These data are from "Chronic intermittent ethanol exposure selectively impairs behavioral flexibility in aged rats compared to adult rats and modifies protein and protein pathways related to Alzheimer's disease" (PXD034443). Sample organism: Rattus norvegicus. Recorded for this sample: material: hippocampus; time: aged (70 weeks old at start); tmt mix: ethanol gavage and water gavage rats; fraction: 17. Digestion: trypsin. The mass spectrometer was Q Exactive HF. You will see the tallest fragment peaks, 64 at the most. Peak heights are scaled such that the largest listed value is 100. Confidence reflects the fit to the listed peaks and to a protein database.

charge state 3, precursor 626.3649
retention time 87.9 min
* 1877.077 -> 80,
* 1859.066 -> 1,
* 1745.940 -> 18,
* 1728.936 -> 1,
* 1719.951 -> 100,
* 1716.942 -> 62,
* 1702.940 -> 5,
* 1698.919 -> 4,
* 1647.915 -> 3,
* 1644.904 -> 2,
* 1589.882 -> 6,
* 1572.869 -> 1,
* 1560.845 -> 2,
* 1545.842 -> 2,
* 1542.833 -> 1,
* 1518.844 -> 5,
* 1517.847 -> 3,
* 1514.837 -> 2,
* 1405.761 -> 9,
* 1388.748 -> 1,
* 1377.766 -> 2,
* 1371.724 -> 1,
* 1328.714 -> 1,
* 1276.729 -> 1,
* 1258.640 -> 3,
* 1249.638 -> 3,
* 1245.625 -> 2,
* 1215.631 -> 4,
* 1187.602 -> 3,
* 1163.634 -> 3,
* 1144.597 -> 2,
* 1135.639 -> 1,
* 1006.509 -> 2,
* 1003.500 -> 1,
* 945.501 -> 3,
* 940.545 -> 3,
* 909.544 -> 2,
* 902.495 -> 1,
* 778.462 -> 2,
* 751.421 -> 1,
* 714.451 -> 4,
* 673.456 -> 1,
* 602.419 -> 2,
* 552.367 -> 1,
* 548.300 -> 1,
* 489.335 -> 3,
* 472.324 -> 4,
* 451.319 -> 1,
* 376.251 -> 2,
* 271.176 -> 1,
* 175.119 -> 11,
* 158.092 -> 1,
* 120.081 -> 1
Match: [TMTpro]-ALIAGGGAPEIELALR with a sodium ion in place of a proton (+21.982 Da) (unlocalised)
Reliability: highly likely
Fragment ions: {"158.092": "y1-NH3", "175.119": "y1", "271.176": "y2-NH3", "376.251": "b1", "472.324": "y4", "489.335": "b2", "602.419": "b3", "673.456": "b4", "714.451": "y6", "751.421": "y15^2", "945.501": "y8-NH3", "1135.639": "a10", "1163.634": "b10", "1187.602": "y12-NH3", "1258.640": "y13-NH3", "1276.729": "b11", "1371.724": "y14-NH3", "1377.766": "a12", "1388.748": "y14", "1405.761": "b12", "1518.844": "b13", "1589.882": "b14", "1877.077": "prec"}